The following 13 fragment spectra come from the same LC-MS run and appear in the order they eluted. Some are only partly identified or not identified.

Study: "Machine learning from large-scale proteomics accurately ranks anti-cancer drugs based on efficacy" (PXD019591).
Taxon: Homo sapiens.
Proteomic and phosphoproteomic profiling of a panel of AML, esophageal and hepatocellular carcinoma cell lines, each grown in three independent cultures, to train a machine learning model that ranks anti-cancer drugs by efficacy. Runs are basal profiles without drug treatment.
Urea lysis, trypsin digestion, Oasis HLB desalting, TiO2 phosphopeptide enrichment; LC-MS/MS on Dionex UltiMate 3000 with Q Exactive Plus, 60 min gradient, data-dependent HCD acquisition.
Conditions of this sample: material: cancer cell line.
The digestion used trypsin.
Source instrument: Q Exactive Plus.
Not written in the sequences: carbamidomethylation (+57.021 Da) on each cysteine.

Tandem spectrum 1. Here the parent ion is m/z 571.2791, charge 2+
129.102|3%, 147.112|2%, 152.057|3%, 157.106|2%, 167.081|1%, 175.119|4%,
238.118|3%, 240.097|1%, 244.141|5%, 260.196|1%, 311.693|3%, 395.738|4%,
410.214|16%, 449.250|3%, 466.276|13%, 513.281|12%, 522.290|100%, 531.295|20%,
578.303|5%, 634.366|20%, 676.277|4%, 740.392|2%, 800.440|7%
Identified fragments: 175.12 -> y1, 466.28 -> y4, 634.37 -> y6, 244.14 -> b2, 676.28 -> b6, 157.11 -> y1-H2O, 449.25 -> y4-NH3, 800.44 -> y8-H3PO4, 410.21 -> b4-H3PO4, 578.30 -> b6-H3PO4, 522.29 -> p-H3PO4++
Ranking:
1. RSPS(+79.97)PAPPPR (confidence 0.90)
Calculated mass: 1140.5441 Da
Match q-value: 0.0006
From protein: Serine/arginine repetitive matrix protein 1 (SRRM1, Q8IYB3)

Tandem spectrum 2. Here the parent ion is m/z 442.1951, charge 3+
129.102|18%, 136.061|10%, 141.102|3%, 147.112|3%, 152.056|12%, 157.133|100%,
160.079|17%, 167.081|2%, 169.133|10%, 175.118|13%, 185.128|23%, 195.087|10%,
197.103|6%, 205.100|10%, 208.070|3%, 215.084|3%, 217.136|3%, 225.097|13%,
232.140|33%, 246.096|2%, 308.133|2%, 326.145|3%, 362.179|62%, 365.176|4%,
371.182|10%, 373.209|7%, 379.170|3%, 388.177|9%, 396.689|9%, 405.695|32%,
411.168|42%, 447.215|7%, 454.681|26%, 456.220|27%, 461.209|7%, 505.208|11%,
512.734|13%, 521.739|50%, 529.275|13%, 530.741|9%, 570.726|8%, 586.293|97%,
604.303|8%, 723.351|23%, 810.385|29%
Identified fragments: 175.12 -> y1, 232.14 -> y2, 411.17 -> y7++, 454.68 -> y8++, 505.21 -> y9++, 570.73 -> y10++, 185.13 -> b2, 529.28 -> y5-H3PO4, 586.29 -> y6-H3PO4, 723.35 -> y7-H3PO4, 362.18 -> y7-H3PO4++, 810.39 -> y8-H3PO4, 405.70 -> y8-H3PO4++, 456.22 -> y9-H3PO4++, 521.74 -> y10-H3PO4++, 157.13 -> a2, 195.09 -> int(HG), 197.10 -> int(SH-CO), 225.10 -> int(SH), 308.13 -> int(TSH-H2O), 326.15 -> int(TSH)
Ranking:
1. ALMTSHGS(+79.97)VEGR (confidence 0.99)
Calculated mass: 1323.5643 Da
From protein: Protein ECT2 (ECT2, Q9H8V3)

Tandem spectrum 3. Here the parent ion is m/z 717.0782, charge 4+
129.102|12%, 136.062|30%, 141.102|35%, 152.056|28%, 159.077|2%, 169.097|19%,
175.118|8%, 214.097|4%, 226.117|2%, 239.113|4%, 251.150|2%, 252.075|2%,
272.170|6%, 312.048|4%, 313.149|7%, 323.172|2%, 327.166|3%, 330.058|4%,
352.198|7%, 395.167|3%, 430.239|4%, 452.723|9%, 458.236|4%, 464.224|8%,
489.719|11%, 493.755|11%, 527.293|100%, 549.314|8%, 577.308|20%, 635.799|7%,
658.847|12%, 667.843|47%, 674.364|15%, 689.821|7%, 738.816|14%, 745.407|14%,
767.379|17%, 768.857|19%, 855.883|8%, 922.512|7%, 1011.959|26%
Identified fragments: 175.12 -> y1, 430.24 -> y4, 527.29 -> y5, 738.82 -> y16++, 169.10 -> b2, 745.41 -> b7, 493.76 -> b10++, 767.38 -> b17++, 327.17 -> y7-H3PO4++, 452.72 -> y10-H3PO4++, 689.82 -> y16-H3PO4++, 768.86 -> y18-H3PO4++, 855.88 -> y20-H3PO4++, 1011.96 -> y24-H3PO4++, 141.10 -> a2, 159.08 -> int(AS), 226.12 -> int(PQ), 239.11 -> int(TH), 251.15 -> int(HL), 313.15 -> int(PSGA), 323.17 -> int(PPQ), 352.20 -> int(THL), 464.22 -> int(PQTH), 577.31 -> int(PQTHL), 674.36 -> int(PPQTHL)
Ranking:
1. APPQTHLPSGASSGTGSASATHGGGS(+79.97)PPGTR (confidence 0.85)
Calculated mass: 2864.2839 Da
From protein: Large proline-rich protein BAG6 (BAG6, P46379)

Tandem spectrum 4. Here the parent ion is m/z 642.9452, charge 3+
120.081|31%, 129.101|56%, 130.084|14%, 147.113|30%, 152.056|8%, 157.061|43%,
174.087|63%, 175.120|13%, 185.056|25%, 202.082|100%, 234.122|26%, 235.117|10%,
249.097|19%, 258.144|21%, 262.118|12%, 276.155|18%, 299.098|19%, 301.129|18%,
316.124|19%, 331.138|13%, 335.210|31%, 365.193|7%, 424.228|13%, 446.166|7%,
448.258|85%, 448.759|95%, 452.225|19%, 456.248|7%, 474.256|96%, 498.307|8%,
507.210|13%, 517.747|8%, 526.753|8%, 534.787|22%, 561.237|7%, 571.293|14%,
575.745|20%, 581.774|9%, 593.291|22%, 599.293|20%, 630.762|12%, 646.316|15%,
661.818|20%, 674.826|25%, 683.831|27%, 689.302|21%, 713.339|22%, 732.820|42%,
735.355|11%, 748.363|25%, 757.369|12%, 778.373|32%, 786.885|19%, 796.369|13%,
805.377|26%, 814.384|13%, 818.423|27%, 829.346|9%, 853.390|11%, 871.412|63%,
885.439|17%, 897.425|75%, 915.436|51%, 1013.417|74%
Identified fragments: 147.11 -> y1, 276.16 -> y2, 474.26 -> y4, 1013.42 -> y9, 507.21 -> y9++, 575.75 -> y10++, 689.30 -> y12++, 732.82 -> y13++, 202.08 -> b2, 316.12 -> b3, 129.10 -> y1-H2O, 130.08 -> y1-NH3, 258.14 -> y2-H2O, 456.25 -> y4-H2O, 915.44 -> y9-H3PO4, 526.75 -> y10-H3PO4++, 630.76 -> y11-H2O++, 683.83 -> y13-H3PO4++, 757.37 -> y14-H3PO4++, 814.38 -> y15-H3PO4++, 185.06 -> b2-NH3, 299.10 -> b3-NH3, 446.17 -> b4-NH3, 174.09 -> a2, 234.12 -> int(NF-CO), 235.12 -> int(HP), 262.12 -> int(NF), 365.19 -> int(VQH), 452.23 -> int(SVQH), 120.08 -> Imm-F
Ranking:
1. NSNFSVQHPSSTS(+79.97)PTEK (confidence 0.60)
2. NSNFSVQHPSS(+79.97)TSPTEK (confidence 0.20)
3. NSNFSVQHPSST(+79.97)SPTEK (confidence 0.10)
From protein: DNA excision repair protein ERCC-6 (ERCC6, Q03468)

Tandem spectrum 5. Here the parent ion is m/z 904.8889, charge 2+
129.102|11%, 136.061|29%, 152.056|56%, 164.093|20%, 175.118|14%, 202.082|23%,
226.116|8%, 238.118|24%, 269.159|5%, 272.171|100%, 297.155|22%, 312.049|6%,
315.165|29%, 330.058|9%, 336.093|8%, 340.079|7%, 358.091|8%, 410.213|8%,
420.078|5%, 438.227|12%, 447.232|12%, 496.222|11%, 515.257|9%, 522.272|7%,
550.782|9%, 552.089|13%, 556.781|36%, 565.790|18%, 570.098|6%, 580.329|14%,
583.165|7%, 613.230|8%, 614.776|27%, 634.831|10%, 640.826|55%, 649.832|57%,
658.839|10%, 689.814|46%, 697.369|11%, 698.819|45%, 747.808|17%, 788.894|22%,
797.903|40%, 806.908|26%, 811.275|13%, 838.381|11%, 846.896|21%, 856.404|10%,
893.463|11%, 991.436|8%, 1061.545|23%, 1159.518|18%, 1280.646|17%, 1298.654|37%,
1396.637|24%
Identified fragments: 175.12 -> y1, 272.17 -> y2, 613.23 -> y5, 991.44 -> y8, 496.22 -> y8++, 1159.52 -> y10, 747.81 -> y13++, 202.08 -> b2, 315.17 -> b3, 515.26 -> y5-H3PO4, 893.46 -> y8-H3PO4, 447.23 -> y8-H3PO4++, 1061.55 -> y10-H3PO4, 614.78 -> y11-H3PO4++, 1396.64 -> y13-H3PO4, 698.82 -> y13-H3PO4++, 297.16 -> b3-H2O, 336.09 -> int(PAS(+79.97))
Ranking:
1. NSLPAS(+79.97)PAHQLSSS(+79.97)PR (confidence 0.90)
2. NSLPAS(+79.97)PAHQLS(+79.97)SSPR (confidence 0.05)
Calculated mass: 1807.7655 Da
From protein: Histone-lysine N-methyltransferase, H3 lysine-79 specific (DOT1L, Q8TEK3)

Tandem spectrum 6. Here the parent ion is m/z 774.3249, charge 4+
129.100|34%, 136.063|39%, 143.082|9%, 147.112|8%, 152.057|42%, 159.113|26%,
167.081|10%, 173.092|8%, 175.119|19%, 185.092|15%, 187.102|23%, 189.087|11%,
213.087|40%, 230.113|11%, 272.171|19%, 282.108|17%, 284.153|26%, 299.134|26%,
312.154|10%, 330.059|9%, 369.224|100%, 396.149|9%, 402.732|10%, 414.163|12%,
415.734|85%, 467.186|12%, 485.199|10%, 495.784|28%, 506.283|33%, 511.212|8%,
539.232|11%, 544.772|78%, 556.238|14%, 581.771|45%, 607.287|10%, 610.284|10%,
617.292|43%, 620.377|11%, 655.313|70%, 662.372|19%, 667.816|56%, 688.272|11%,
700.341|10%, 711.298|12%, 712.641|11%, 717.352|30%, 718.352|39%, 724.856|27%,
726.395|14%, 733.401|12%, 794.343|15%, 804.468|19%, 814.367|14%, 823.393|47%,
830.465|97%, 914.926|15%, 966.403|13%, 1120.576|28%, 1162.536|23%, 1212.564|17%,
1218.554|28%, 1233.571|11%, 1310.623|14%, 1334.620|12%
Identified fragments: 175.12 -> y1, 272.17 -> y2, 369.22 -> y3, 506.28 -> y4, 662.37 -> y6, 733.40 -> y7, 830.47 -> y8, 415.73 -> y8++, 1162.54 -> y11, 581.77 -> y11++, 1233.57 -> y12, 617.29 -> y12++, 1334.62 -> y13, 667.82 -> y13++, 717.35 -> y14++, 823.39 -> y16++, 556.24 -> b6, 914.93 -> y18-H3PO4++, 230.11 -> a3, 167.08 -> int(SP-H2O), 173.09 -> int(TA), 185.09 -> int(SP), 213.09 -> int(PD), 299.13 -> int(PNS), 312.15 -> int(PDV), 414.16 -> int(NSPD), 511.21 -> int(PNSPD)
Ranking:
1. AGEPNSPDAEEANS(+79.97)PDVTAGCDPAGVHPPR (confidence 0.90)
Calculated mass: 3093.2771 Da
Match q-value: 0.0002
From protein: RNA cytosine C(5)-methyltransferase NSUN2 (NSUN2, Q08J23)

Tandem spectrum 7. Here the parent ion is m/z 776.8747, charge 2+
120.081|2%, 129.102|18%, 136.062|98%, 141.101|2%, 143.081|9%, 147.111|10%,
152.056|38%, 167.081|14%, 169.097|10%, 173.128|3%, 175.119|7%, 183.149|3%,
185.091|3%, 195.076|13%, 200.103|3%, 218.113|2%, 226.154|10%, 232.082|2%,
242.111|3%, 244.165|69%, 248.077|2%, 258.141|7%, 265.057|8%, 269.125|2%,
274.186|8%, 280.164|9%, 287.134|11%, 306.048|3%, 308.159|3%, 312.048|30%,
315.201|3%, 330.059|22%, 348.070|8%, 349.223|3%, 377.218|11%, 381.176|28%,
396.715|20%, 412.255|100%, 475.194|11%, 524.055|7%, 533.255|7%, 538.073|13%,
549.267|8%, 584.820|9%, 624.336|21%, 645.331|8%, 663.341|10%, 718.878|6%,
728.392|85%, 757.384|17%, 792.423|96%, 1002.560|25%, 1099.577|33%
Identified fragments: 147.11 -> y1, 244.17 -> y2, 315.20 -> y3, 412.26 -> y4, 624.34 -> y6, 792.42 -> y8, 396.72 -> y8++, 1002.56 -> y10, 143.08 -> b2, 200.10 -> b3, 287.13 -> b4, 129.10 -> y1-H2O, 226.15 -> y2-H2O, 584.82 -> y12-H3PO4++, 269.13 -> b4-H2O, 663.34 -> b8-H3PO4, 141.10 -> int(PA-CO), 167.08 -> int(SP-H2O), 169.10 -> int(PA), 185.09 -> int(SP), 242.11 -> int(GSP), 265.06 -> int(PS(+79.97)), 381.18 -> int(PAPD), 475.19 -> int(PS(+79.97)PL), 549.27 -> int(PAPDPA)
Ranking:
1. AAGSPS(+79.97)PLPAPDPAPK (confidence 0.98)
Calculated mass: 1551.7334 Da
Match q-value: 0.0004
From protein: Tether containing UBX domain for GLUT4 (ASPSCR1, Q9BZE9)

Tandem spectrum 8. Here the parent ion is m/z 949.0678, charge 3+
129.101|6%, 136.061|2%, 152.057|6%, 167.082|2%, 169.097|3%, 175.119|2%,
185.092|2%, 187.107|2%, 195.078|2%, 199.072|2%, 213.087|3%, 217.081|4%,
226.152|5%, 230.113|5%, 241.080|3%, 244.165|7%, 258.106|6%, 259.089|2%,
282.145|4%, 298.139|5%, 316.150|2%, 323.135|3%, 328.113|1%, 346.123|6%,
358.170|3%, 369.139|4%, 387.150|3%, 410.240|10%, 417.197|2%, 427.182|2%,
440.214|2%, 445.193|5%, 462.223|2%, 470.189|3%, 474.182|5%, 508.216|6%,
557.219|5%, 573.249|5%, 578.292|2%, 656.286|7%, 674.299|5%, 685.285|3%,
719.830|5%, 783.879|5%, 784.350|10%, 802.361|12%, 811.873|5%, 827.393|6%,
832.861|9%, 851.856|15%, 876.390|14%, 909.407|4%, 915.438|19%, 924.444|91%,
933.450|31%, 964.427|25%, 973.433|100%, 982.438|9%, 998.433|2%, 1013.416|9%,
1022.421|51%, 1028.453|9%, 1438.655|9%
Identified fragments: 244.17 -> y2, 508.22 -> y4, 1022.42 -> y20++, 187.11 -> b2, 316.15 -> b3, 445.19 -> b4, 573.25 -> b5, 674.30 -> b6, 802.36 -> b7, 129.10 -> y1-H2O, 410.24 -> y4-H3PO4, 685.29 -> y13-NH3++, 832.86 -> y17-H2O++, 876.39 -> y18-H3PO4++, 973.43 -> y20-H3PO4++, 1013.42 -> y20-H2O++, 169.10 -> b2-H2O, 298.14 -> b3-H2O, 427.18 -> b4-H2O, 656.29 -> b6-H2O, 784.35 -> b7-H2O, 417.20 -> a4, 167.08 -> int(SP-H2O), 185.09 -> int(SP), 199.07 -> int(SE-H2O), 217.08 -> int(SE), 230.11 -> int(QT), 258.11 -> int(EQ), 328.11 -> int(SEE-H2O), 346.12 -> int(SEE), 358.17 -> int(QTQ), 369.14 -> int(EEQ-H2O), 387.15 -> int(EEQ), 474.18 -> int(SEEQ)
Ranking:
1. VSEEQTQPPS(+79.97)PAGAGMSTAMGRSPS(+79.97)PK (confidence 0.60)
2. VSEEQTQPPSPAGAGMSTAMGRS(+79.97)PS(+79.97)PK (confidence 0.15)
3. VSEEQTQPPSPAGAGMS(+79.97)TAMGRSPS(+79.97)PK (confidence 0.05)
4. VSEEQTQPPS(+79.97)PAGAGMSTAMGRS(+79.97)PSPK (confidence 0.05)
From protein: Gamma-interferon-inducible protein 16 (IFI16, Q16666)

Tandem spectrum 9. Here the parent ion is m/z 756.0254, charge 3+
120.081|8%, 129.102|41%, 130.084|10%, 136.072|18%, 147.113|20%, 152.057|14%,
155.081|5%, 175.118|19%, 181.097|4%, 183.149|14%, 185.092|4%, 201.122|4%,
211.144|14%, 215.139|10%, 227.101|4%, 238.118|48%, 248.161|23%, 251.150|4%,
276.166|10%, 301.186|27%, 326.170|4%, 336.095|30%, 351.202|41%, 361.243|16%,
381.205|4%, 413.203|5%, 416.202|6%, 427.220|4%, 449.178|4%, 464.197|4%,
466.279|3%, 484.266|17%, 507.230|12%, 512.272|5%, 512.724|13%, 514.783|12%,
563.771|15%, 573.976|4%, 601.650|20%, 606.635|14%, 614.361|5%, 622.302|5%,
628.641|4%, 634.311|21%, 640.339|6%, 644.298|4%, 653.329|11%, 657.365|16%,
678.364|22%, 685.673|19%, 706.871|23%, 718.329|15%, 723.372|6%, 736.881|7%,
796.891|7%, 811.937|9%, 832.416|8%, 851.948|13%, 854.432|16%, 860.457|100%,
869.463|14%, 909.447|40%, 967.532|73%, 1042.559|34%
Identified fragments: 147.11 -> y1, 248.16 -> y2, 361.24 -> y3, 1042.56 -> y9, 796.89 -> y14++, 832.42 -> y15++, 909.45 -> y17++, 718.33 -> y20+++, 211.14 -> b2, 449.18 -> b4, 129.10 -> y1-H2O, 130.08 -> y1-NH3, 811.94 -> y16-H3PO4++, 860.46 -> y17-H3PO4++, 351.20 -> b4-H3PO4, 563.77 -> b12-H3PO4++, 183.15 -> a2, 723.37 -> p-H3PO4+++, 336.10 -> int(PGT(+79.97))
Ranking:
1. IPGT(+79.97)PGAGGRLS(+79.97)PENNQVLTK (confidence 0.90)
Calculated mass: 2265.0556 Da
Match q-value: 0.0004
From protein: Transcription initiation factor TFIID subunit 12 (TAF12, Q16514)

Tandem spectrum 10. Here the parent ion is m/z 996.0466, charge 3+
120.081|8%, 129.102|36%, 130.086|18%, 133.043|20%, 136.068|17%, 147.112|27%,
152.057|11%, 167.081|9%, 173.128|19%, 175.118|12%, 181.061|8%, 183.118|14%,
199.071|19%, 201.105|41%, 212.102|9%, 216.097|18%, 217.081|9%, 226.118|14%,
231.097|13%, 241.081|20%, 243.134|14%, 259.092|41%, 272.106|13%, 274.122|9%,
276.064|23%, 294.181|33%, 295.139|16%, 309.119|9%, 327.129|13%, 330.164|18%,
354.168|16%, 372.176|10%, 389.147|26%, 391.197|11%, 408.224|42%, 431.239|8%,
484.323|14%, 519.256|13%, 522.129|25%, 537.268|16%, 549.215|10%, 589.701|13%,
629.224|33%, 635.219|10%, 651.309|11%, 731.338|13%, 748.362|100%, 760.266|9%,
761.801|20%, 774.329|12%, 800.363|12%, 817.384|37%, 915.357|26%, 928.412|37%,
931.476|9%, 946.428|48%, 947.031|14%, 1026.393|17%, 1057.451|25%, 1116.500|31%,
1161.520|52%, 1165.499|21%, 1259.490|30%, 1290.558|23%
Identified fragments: 147.11 -> y1, 294.18 -> y2, 408.22 -> y3, 537.27 -> y4, 651.31 -> y5, 748.36 -> y6, 915.36 -> y7, 1259.49 -> y10, 259.09 -> b2, 372.18 -> b3, 129.10 -> y1-H2O, 130.09 -> y1-NH3, 391.20 -> y3-NH3, 519.26 -> y4-H2O, 731.34 -> y6-NH3, 817.38 -> y7-H3PO4, 946.43 -> y8-H3PO4, 1026.39 -> y8-H2O, 1161.52 -> y10-H3PO4, 1290.56 -> y11-H3PO4, 241.08 -> b2-H2O, 354.17 -> b3-H2O, 629.22 -> b5-H2O, 760.27 -> b6-H2O, 231.10 -> a2, 199.07 -> int(SE-H2O), 212.10 -> int(PN), 216.10 -> int(SQ), 217.08 -> int(SE), 243.13 -> int(EI), 274.12 -> int(IC), 276.06 -> int(CD), 330.16 -> int(SLE), 389.15 -> int(ICD), 522.13 -> int(CDMD), 120.08 -> Imm-F, 133.04 -> Imm-C(cam)
Ranking:
1. EEICDMDSSEAMSLESQES(+79.97)PNENFK (confidence 0.99)
Calculated mass: 2985.1239 Da
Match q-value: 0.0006
From protein: Telomere-associated protein RIF1 (RIF1, Q5UIP0)

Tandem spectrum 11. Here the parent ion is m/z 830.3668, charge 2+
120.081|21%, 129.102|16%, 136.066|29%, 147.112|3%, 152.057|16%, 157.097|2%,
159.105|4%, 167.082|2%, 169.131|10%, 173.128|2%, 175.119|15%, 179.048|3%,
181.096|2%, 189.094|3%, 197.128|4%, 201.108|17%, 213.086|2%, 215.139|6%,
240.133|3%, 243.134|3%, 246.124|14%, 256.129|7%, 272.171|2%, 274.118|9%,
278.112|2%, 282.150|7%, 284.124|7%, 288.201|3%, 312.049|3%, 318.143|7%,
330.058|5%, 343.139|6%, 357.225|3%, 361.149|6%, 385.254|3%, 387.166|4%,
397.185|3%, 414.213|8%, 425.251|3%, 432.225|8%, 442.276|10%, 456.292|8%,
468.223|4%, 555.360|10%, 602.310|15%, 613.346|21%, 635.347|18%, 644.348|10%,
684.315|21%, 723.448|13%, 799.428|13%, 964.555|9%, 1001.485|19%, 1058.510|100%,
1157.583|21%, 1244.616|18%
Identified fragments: 175.12 -> y1, 288.20 -> y2, 385.25 -> y3, 442.28 -> y4, 555.36 -> y5, 799.43 -> y7, 1001.49 -> y9, 1058.51 -> y10, 1157.58 -> y11, 1244.62 -> y12, 425.25 -> y4-NH3, 318.14 -> b3-H3PO4, 129.10 -> int(VG-CO), 157.10 -> int(VG), 215.14 -> int(EL-CO), 243.13 -> int(EL), 120.08 -> Imm-F
Ranking:
1. TS(+79.97)FSVGSDDELGPIR (confidence 0.65)
2. T(+79.97)SFSVGSDDELGPIR (confidence 0.30)
From protein: Rho GTPase-activating protein 35 (ARHGAP35, Q9NRY4)

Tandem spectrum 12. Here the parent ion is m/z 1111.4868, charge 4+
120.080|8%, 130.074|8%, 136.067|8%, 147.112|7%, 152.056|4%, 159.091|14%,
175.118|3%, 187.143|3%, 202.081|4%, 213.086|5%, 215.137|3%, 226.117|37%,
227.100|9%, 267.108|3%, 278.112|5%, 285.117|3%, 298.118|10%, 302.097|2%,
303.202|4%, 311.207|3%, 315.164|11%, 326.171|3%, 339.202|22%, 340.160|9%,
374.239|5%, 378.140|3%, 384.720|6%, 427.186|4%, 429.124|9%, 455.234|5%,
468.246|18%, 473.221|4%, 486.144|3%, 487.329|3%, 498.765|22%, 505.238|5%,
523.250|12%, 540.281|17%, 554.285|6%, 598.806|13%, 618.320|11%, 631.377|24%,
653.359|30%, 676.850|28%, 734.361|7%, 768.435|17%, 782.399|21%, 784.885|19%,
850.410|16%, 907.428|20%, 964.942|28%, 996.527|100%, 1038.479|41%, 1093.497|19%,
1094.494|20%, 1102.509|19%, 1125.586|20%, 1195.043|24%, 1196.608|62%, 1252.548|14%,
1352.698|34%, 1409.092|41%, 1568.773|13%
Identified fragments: 147.11 -> y1, 303.20 -> y3, 374.24 -> y4, 487.33 -> y5, 631.38 -> y7, 768.44 -> y8, 384.72 -> y8++, 996.53 -> y10, 498.77 -> y10++, 1196.61 -> y12, 598.81 -> y12++, 1352.70 -> y14, 676.85 -> y14++, 734.36 -> y15++, 1568.77 -> y16, 784.89 -> y16++, 850.41 -> y17++, 907.43 -> y18++, 964.94 -> y19++, 1038.48 -> y20++, 1102.51 -> y21++, 315.16 -> b3, 540.28 -> b5, 653.36 -> b6, 782.40 -> b7, 554.29 -> y11-H2O++, 1093.50 -> y21-H2O++, 523.25 -> b5-NH3, 187.14 -> int(TI-CO), 202.08 -> int(SN), 215.14 -> int(TI), 226.12 -> int(PQ), 227.10 -> int(EP), 302.10 -> int(EDG), 339.20 -> int(PQI), 340.16 -> int(NPQ), 468.25 -> int(PQIE), 120.08 -> Imm-F, 159.09 -> Imm-W
Ranking:
1. LSNPQIEW(+15.99)QNSTIDS(+79.97)EDGEQFDNMTDGVAEPMHGSLAGVK (confidence 0.98)
Calculated mass: 4441.8992 Da
From protein: Activity-dependent neuroprotector homeobox protein (ADNP, Q9H2P0)

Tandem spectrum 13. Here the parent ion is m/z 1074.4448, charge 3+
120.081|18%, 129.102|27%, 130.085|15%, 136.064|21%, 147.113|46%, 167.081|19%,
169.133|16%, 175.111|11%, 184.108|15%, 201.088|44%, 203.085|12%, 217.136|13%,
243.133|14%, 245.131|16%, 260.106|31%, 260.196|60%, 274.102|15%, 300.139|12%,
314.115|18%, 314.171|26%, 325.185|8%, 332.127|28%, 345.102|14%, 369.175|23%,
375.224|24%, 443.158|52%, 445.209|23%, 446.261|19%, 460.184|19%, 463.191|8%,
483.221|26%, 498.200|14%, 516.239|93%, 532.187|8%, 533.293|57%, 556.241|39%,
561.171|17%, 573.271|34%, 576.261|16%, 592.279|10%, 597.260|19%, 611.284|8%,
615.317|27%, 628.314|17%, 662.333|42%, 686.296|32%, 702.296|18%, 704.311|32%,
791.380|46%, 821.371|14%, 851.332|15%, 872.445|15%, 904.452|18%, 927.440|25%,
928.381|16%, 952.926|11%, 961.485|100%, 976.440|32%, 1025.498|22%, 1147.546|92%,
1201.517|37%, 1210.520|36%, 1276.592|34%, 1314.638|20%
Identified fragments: 147.11 -> y1, 260.20 -> y2, 375.22 -> y3, 446.26 -> y4, 533.29 -> y5, 662.33 -> y6, 791.38 -> y7, 961.49 -> y9, 1147.55 -> y11, 1276.59 -> y12, 260.11 -> b2, 460.18 -> b4, 573.27 -> b5, 704.31 -> b6, 129.10 -> y1-H2O, 130.09 -> y1-NH3, 1210.52 -> y23-H3PO4++, 314.12 -> b3-NH3, 443.16 -> b4-NH3, 556.24 -> b5-NH3, 686.30 -> b6-H2O, 201.09 -> int(AE), 203.09 -> int(MA), 217.14 -> int(LM-CO), 243.13 -> int(EL), 245.13 -> int(LM), 274.10 -> int(SAD), 314.17 -> int(AEL), 332.13 -> int(MAE), 369.18 -> int(PVGD), 445.21 -> int(MAEL), 483.22 -> int(PVGDN), 597.26 -> int(PVGDNN), 120.08 -> Imm-F
Ranking:
1. QMAELMPVGDNNFS(+79.97)DSEEGEGLEESADIK (confidence 0.60)
2. QMAELMPVGDNNFSDS(+79.97)EEGEGLEESADIK (confidence 0.40)
From protein: RE1-silencing transcription factor (REST, Q13127)